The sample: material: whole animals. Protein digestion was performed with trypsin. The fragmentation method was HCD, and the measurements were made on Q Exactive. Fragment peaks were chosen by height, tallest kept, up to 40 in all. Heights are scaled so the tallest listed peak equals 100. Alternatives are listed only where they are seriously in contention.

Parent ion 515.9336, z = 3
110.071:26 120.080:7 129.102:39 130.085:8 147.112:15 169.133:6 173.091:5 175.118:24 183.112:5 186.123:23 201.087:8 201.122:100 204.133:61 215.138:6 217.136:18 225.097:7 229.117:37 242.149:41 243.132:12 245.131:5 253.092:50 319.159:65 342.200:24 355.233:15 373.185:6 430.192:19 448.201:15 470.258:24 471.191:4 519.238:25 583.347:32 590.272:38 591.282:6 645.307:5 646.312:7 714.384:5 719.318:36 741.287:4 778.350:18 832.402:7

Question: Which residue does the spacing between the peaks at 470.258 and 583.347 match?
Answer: Measured gap 113.089 versus residue mass 113.084: a match to leucine or isoleucine (L/I).

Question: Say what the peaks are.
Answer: 147.11 is y1 +K, 204.13 is y2 +G, 319.16 is y3 +N(deam), 448.20 is y4 +E, 519.24 is y5 +A, 590.27 is y6 +A, 719.32 is y7 +E, 832.40 is y8 +I, 229.12 is b2 +DL, 342.20 is b3 +L, 470.26 is b4 +Q, 583.35 is b5 +L, 714.38 is b6 +M, 129.10 is y1-H2O, 130.09 is y1-NH3, 186.12 is y2-H2O, 430.19 is y4-H2O, 201.12 is a2, 173.09 is internal EA-CO, 201.09 is internal EA, 215.14 is internal IE-CO, 217.14 is internal LM-CO, 242.15 is internal LQ, 243.13 is internal IE, 245.13 is internal LM, 355.23 is internal LLQ

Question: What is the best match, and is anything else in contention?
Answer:
  DLLQLMIEAAEN(deam)GK - 99%

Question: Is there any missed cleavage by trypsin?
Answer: No missed sites.

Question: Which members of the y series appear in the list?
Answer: y1, y2, y3, y4, y5, y6, y7 and y8.

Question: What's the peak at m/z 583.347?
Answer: m/z 583.347 = b5; the first 5 residues (DLLQL), charge 1+.